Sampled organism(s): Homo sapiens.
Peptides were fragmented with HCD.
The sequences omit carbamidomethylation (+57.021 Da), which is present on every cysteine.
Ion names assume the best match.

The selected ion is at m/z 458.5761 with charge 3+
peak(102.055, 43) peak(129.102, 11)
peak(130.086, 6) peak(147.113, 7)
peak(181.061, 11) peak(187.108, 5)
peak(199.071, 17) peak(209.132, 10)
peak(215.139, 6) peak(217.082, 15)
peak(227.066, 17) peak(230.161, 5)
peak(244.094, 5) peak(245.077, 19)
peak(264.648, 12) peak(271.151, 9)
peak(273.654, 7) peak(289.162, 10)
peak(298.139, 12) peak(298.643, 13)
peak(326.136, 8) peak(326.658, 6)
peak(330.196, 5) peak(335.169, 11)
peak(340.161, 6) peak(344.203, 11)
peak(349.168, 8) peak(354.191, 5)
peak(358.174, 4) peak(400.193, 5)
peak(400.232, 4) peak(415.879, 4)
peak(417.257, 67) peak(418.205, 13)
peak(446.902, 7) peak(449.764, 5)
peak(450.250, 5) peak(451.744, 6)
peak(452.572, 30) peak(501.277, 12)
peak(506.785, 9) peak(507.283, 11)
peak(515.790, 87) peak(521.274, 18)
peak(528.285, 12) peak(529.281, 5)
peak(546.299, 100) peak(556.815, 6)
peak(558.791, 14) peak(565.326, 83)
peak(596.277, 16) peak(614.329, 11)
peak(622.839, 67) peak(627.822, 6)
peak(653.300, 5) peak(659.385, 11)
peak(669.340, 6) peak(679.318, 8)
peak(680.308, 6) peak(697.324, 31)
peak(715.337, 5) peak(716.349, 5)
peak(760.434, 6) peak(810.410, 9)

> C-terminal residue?
Residue: lysine (K).

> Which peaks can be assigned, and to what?
147.11: y1 +K | 417.26: y4 +GGR | 209.13: y4 2+ | 546.30: y5 +E | 273.65: y5 2+ | 659.39: y6 +L | 330.20: y6 2+ | 760.43: y7 +T | 515.79: y9 2+ +NR | 565.33: y10 2+ +V | 622.84: y11 2+ +D | 245.08: b2 +ED | 715.34: b6 | 358.17: b6 2+ | 129.10: y1-H2O | 130.09: y1-NH3 | 400.23: y4-NH3 | 528.29: y5-H2O | 264.65: y5-H2O 2+ | 449.76: y8-H2O 2+ | 506.79: y9-H2O 2+ | 507.28: y9-NH3 2+ | 556.82: y10-NH3 2+ | 614.33: y11-NH3 2+ | 227.07: b2-H2O | 326.14: b3-H2O | 596.28: b5-H2O | 298.64: b5-H2O 2+ | 697.32: b6-H2O | 349.17: b6-H2O 2+ | 810.41: b7-H2O | 102.06: a1 | 217.08: a2 | 452.57: prec-H2O 3+ | 215.14: TL internal | 244.09: EGG internal | 271.15: NR internal | 400.19: EGGR internal

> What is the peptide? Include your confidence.
EDVNRTLEGGRK
Estimated probability: 99%

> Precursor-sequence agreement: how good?
Computed m/z 458.5759, giving +0.4 ppm error.

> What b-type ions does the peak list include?
b2 and b6.